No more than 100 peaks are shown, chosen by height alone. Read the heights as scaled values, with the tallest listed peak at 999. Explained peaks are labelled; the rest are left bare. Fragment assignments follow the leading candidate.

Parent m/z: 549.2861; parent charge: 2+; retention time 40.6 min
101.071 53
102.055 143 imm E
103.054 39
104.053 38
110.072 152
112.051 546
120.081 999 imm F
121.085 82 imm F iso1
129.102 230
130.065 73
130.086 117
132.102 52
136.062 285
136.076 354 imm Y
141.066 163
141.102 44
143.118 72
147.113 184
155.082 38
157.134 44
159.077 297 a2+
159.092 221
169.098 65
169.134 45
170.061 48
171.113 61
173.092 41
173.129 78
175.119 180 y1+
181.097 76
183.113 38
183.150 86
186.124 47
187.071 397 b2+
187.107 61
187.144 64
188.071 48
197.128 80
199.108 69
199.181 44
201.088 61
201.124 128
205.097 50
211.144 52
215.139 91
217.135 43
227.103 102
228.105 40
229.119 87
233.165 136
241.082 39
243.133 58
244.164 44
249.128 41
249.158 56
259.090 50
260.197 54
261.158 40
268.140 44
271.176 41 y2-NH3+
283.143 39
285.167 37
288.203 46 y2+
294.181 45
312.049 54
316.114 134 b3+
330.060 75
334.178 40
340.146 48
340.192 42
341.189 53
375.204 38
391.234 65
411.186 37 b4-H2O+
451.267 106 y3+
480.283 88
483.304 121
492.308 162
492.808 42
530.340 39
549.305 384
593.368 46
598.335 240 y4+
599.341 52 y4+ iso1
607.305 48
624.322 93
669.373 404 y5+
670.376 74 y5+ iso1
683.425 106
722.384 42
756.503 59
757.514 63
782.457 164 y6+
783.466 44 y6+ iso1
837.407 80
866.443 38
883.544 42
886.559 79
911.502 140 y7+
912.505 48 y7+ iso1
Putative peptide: GEELAFYLR
Conf.: firm
Chemical formula: C51H76N12O15
Calculated mass: 1096.5553 Da
Mass error: +2.1 ppm
Explained intensity: 38%
Bonds covered: 7 of 8
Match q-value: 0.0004
Protein: Small ribosomal subunit protein eS8A (RPS8A, P0CX39)

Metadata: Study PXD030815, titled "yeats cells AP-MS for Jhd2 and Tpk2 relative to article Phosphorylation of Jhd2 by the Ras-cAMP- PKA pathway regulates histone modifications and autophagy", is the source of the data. The sample is from Saccharomyces cerevisiae. The study asks how glucose availability, via the Ras-cAMP-PKA pathway, regulates histone H3K4 trimethylation through phosphorylation of the demethylase Jhd2 by the PKA subunit Tpk2. Affinity purification-mass spectrometry of tagged Jhd2 and Tpk2 from yeast was used to find interacting proteins and to map Jhd2 phosphorylation sites (S321, S340). Yeast grown in YPD to OD600 1.0; bead-beater lysis; anti-FLAG or IgG bead pull-down of tagged bait; on-bead reduction, alkylation, trypsin digestion; C18 desalting; nanoLC (PepMap C18, 70 min gradient) on Q Exactive HF, DDA; Proteome Discoverer search with phosphosites. Conditions of this sample: material: affinity-purified protein complexes from cell lysate; medium: YPD rich medium; time: grown to OD600 1.0; extract: anti-FLAG or IgG bead affinity purification, on-bead trypsin digest. The protease here was trypsin. Instrument used: Q Exactive HF. Fragmentation used: HCD.